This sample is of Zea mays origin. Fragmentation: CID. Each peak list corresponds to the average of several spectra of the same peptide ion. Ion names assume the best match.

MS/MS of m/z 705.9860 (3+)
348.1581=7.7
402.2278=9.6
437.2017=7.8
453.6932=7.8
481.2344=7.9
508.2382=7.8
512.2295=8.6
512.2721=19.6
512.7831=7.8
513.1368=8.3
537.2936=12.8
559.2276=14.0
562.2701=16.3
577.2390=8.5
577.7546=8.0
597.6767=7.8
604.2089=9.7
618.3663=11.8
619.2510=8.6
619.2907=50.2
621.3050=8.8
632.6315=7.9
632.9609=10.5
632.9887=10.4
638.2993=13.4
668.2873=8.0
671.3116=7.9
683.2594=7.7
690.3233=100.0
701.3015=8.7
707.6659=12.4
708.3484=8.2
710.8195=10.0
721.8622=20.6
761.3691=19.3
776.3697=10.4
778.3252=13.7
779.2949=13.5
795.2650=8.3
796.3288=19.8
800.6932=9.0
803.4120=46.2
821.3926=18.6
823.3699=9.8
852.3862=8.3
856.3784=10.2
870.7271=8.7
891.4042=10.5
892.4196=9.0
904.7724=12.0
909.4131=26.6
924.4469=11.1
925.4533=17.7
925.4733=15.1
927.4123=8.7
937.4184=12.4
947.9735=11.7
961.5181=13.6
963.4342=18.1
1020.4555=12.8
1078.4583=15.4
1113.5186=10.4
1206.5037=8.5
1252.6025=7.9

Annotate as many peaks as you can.
562.27 -> y4, 619.29 -> y5 +G, 690.32 -> y6 +A, 803.41 -> y7 +L, 963.43 -> y8 +C[Carbamidomethyl], 1078.46 -> y9 +D, 668.29 -> b6, 796.33 -> b7 +Q, 909.41 -> b8 +I, 778.33 -> b7-H2O, 779.29 -> b7-NH3, 891.40 -> b8-H2O, 1020.46 -> b9-H2O, 892.42 -> b8-H2O M+1

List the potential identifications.
QPPTEDQIEDC[Carbamidomethyl]LAGNLC[Carbamidomethyl]R, very high, 99%